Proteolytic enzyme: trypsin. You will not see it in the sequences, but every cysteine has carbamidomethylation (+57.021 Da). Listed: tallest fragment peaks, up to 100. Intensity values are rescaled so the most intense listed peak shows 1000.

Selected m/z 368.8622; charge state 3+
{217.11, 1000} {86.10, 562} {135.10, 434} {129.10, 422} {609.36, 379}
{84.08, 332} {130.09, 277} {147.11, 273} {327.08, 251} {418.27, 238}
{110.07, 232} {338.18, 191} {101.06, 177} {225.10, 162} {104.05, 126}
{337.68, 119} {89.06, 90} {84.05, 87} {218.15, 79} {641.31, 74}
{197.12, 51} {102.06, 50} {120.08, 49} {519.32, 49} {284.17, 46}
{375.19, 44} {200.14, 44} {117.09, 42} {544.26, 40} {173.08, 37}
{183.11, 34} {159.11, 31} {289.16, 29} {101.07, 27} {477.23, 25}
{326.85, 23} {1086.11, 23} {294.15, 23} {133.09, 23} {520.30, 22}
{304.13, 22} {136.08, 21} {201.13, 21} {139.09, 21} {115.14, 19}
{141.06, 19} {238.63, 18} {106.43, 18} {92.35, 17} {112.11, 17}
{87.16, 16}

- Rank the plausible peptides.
  SHLM(ox)TTLSAK, probability 99%

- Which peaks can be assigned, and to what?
  147.11 y1
218.15 y2
418.27 y4
519.32 y5
225.10 b2
338.18 b3
129.10 y1-H2O
130.09 y1-NH3
200.14 y2-H2O
201.13 y2-NH3
84.08 immonium K-NH3
86.10 immonium L/I
104.05 immonium M
110.07 immonium H

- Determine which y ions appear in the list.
  y1, y2, y4 and y5.

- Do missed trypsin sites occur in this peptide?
  Missed sites: 0.

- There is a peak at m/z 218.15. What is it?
  The peak at m/z 218.15 is y2: the last 2 residues (AK), charge 1+.